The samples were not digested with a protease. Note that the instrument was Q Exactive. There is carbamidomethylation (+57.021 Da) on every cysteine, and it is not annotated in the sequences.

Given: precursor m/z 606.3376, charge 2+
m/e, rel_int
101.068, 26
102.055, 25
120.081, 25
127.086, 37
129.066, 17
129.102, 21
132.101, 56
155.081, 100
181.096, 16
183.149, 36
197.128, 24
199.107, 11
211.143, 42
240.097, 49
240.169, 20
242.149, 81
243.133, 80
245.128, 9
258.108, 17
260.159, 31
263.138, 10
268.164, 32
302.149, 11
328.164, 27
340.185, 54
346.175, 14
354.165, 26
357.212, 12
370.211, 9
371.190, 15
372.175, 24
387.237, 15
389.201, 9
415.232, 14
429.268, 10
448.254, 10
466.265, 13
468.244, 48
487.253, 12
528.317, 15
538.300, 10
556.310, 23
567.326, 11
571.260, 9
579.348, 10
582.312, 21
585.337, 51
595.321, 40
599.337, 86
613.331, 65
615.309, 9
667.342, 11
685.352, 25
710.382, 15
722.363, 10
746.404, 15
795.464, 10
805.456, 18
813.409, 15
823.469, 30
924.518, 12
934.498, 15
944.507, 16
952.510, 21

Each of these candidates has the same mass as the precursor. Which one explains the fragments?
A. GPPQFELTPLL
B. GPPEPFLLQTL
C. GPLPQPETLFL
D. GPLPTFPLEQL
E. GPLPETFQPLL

Best fit: D
b and y ions matched in the spectrum: 2 for A, 2 for B, 4 for C, 13 for D and 4 for E.

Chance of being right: 99%
Peak assignments: y_1 at 132.101, y_2 at 260.159, y_3 at 389.201, y_5 at 599.337, y_6 at 746.404, y_8 at 944.507, b_2 at 155.081, b_3 at 268.164, b_5 at 466.265, b_6 at 613.331, b_7 at 710.382, b_8 at 823.469, b_9 at 952.510, y_2-H2O at 242.149, y_2-NH3 at 243.133, y_3-H2O at 371.190, y_3-NH3 at 372.175, y_5-NH3 at 582.312, b_5-H2O at 448.254, b_6-H2O at 595.321, b_8-H2O at 805.456, b_9-H2O at 934.498, a_2 at 127.086, a_3 at 240.169, a_6 at 585.337, a_9 at 924.518, internal-PT-H2O at 181.096, internal-PL-CO at 183.149, internal-PT at 199.107, internal-PL at 211.143, internal-EQ-H2O at 240.097, internal-FP at 245.128, internal-EQ at 258.108, internal-PTF-H2O at 328.164, internal-PLE at 340.185, internal-PTF at 346.175, internal-PLEQ at 468.244, internal-FPLE at 487.253, internal-PLPTF at 556.310, internal-PTFPLE at 685.352, immonium E at 102.055, immonium F at 120.081